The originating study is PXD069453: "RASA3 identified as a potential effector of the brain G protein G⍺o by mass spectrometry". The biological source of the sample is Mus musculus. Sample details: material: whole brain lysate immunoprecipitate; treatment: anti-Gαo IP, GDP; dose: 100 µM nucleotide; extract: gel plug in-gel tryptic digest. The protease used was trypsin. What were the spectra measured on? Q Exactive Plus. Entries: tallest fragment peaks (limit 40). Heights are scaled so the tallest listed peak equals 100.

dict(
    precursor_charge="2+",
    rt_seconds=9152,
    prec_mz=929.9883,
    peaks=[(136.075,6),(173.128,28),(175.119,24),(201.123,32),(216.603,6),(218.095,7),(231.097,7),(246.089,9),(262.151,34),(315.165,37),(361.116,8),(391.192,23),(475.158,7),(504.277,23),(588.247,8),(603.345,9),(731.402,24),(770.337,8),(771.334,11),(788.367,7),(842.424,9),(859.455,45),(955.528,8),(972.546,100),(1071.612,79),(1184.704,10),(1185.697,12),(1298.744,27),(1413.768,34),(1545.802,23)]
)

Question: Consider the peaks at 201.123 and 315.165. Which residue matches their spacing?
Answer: For a gap of 114.042, the match is asparagine (N), with residue mass 114.043.

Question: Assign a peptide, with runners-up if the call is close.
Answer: TVNMDNLVLQQVLESR
Certainty: firm

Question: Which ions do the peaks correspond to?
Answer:
ion	m/z
a2	173.128
y1	175.119
b2	201.123
int. NM-28	218.095
int. NM	246.089
y2	262.151
b3	315.165
int. NMD	361.116
y3	391.192
int. NMDN	475.158
y4	504.277
y5	603.345
y6	731.402
b7-17	771.334
y7	859.455
y8	972.546
y9	1071.612
y10	1184.704
y11	1298.744
y12	1413.768

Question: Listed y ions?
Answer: y1, y2, y3, y4, y5, y6, y7, y8, y9, y10, y11 and y12.